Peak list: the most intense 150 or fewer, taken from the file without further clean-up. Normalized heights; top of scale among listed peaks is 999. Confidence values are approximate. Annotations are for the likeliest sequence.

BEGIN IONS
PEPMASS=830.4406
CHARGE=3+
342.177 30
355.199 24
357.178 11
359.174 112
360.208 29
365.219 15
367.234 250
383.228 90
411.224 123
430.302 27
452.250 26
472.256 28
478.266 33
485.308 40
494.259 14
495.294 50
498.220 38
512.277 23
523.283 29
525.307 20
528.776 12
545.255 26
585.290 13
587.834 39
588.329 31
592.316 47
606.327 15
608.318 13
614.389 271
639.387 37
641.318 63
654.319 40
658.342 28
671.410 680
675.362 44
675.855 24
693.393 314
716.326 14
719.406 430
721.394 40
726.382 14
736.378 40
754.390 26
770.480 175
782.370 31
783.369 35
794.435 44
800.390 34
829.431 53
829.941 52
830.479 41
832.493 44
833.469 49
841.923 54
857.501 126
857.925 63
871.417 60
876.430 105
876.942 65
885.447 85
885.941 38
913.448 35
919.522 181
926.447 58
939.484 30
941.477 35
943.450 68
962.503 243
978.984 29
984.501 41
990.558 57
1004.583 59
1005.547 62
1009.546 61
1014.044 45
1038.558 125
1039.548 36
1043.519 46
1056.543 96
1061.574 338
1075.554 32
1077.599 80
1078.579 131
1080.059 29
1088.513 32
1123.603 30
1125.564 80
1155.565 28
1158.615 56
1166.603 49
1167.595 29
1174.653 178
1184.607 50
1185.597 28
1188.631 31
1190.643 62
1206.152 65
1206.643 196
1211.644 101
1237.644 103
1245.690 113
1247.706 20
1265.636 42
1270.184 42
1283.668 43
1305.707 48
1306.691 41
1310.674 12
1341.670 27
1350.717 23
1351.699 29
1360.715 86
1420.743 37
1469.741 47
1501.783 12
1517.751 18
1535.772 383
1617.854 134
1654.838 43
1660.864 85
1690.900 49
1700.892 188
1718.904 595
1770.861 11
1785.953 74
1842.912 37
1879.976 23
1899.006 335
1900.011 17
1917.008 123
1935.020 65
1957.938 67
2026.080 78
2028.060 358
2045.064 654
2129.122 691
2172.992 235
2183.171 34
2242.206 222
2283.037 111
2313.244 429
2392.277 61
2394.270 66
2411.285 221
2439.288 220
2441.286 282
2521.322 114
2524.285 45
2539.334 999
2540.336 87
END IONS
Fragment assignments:
359.174 → b3
360.208 → y7(2+)
365.219 → y3
452.250 → y4
472.256 → b4
523.283 → y5
716.326 → b6
719.406 → y7
832.493 → y8
919.522 → y9
926.447 → b9-17
943.450 → b9
990.558 → y10
1009.546 → y20(2+)
1056.543 → b10
1077.599 → y11
1166.603 → b11-18
1184.607 → b11
1188.631 → y12-18
1206.643 → y12
1265.636 → b12-18
1283.668 → b12
1305.707 → y13
1770.861 → b17
Candidate: NMLLDEGGLLQVESASLPVASFAK (fairly confident)
Chemical formula: C110H181N27O36S | Precursor neutral mass: 2488.300 Da

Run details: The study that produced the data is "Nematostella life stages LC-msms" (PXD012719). The sample derives from Nematostella vectensis. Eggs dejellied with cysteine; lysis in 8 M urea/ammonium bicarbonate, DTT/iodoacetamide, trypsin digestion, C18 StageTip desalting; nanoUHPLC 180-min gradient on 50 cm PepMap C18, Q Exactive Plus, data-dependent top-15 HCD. Protein cleavage by trypsin. Fragment m/z values are singly charged equivalents where a charge could be assigned, and as recorded otherwise.